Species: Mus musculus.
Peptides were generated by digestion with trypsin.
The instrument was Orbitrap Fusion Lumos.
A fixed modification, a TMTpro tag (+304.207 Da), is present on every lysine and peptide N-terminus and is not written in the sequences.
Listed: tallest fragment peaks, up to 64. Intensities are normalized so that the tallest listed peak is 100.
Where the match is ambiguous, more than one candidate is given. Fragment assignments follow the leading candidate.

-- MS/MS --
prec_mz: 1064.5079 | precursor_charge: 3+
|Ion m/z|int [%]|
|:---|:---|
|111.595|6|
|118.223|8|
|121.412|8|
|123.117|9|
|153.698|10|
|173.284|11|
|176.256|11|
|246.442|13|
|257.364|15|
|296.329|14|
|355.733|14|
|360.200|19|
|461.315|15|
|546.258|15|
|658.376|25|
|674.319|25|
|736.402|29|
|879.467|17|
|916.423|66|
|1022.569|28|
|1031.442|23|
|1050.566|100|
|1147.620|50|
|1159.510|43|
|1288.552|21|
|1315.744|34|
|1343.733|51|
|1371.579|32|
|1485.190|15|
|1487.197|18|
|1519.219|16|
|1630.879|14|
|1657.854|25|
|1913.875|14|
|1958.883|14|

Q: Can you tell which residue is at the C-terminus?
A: Residue: arginine (R).

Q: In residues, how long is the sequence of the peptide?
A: 27 residues long.

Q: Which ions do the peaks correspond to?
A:
| m/z | ion |
|---|---|
| 360.200 | y(3) +QGR |
| 546.258 | y(5) +GE |
| 674.319 | y(7) +GA |
| 916.423 | y(9) +NQ |
| 1031.442 | y(10) +D |
| 1159.510 | y(12) +GA |
| 1288.552 | y(13) +E |
| 461.315 | b(1) +R |
| 1050.566 | b(6) |
| 1147.620 | b(7) +P |
| 1343.733 | b(9) +PV |
| 736.402 | b(10) 2+ +Q |
| 1657.854 | b(12) +GE |
| 1371.579 | y(14)-CH4SO |
| 1022.569 | a(6) |
| 1315.744 | a(9) |

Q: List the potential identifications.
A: {"RPQYSNPPVQGEVM[Oxidation]EGADNQGAGEQGR": 0.99}

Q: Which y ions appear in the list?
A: y3, y5, y7, y9, y10, y12 and y13.

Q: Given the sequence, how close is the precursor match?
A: That is an error of -0.1 ppm, since the calculated m/z is 1064.5080.

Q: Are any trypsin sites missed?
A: None were missed.